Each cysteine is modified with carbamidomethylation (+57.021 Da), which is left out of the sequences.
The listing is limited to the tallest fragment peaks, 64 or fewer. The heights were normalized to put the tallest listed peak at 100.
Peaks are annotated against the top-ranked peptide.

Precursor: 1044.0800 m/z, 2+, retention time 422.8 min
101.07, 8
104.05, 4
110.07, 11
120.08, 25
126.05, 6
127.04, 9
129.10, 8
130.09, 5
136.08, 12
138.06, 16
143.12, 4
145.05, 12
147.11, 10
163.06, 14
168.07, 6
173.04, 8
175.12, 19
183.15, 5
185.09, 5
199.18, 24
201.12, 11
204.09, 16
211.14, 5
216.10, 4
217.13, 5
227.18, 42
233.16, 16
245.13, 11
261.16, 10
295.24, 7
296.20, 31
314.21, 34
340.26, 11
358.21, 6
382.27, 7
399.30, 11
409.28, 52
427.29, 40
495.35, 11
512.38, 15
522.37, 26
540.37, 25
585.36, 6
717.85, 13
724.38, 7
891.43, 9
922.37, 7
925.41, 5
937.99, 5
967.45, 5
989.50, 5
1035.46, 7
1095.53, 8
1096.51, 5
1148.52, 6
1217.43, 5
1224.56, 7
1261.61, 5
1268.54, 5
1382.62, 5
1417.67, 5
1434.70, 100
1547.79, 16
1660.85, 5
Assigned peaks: 175.12 -> y1, 724.38 -> y5, 1095.53 -> y8, 1224.56 -> y9, 1434.70 -> y11, 717.85 -> y11²⁺, 1547.79 -> y12, 227.18 -> b2, 314.21 -> b3, 427.29 -> b4, 540.37 -> b5, 1417.67 -> y11-NH3, 296.20 -> b3-H2O, 409.28 -> b4-H2O, 522.37 -> b5-H2O, 199.18 -> a2, 399.30 -> a4, 512.38 -> a5, 183.15 -> int LP-CO, 201.12 -> int LS, 211.14 -> int LP, 340.26 -> int LLL, 101.07 -> Imm-Q, 136.08 -> Imm-Y
Ranked matches:
1. LLSLLLPLEQNECYLLR	0.99
Elemental formula: C95H159N23O27S; Error: -2.0 ppm; Observed mass: 2086.145 Da

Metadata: The sample material stems from Homo sapiens. Sample details: material: ejaculated spermatozoa. Protein cleavage by trypsin. Note that fragmentation was by HCD.